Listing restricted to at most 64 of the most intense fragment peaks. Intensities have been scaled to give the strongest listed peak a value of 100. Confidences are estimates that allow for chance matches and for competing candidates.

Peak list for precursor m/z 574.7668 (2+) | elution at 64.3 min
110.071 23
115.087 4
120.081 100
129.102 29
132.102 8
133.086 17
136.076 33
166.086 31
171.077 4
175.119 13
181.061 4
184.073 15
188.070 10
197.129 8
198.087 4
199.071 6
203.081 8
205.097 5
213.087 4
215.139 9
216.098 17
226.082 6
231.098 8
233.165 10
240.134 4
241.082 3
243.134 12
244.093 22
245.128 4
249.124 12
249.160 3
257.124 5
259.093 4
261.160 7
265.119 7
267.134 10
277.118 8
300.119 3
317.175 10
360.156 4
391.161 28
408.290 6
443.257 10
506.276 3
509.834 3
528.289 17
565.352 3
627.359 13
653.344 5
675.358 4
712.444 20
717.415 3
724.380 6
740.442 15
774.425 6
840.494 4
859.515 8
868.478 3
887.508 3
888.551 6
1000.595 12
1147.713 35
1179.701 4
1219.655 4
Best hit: NEFLYSQTF (0.90)
Chemical formula: C54H73N11O17; Error: +0.4 ppm; Intensity explained: 36%; Bond coverage: 4 of 8; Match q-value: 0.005; Protein: T-box transcription factor TBX4 (TBX4, P57082); Neutral mass: 1147.519 Da
Identified fragments: 166.086: y1 +F, 267.134: y2 +T, 244.093: b2 +NE, 391.161: b3 +F, 249.124: y2-H2O, 226.082: b2-H2O, 216.098: a2, 120.081: F immonium, 136.076: Y immonium

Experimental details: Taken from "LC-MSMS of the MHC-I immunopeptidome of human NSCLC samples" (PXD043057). Taxon: Homo sapiens. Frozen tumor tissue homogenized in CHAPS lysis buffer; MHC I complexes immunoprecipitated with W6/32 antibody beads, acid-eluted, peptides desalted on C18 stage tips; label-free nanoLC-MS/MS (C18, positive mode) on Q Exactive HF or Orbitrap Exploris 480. Sample details: material: lung tumor tissue; clinical group: non-small cell lung carcinoma; extract: MHC class I immunoprecipitation (W6/32), eluted peptides. Undigested sample; no protease applied.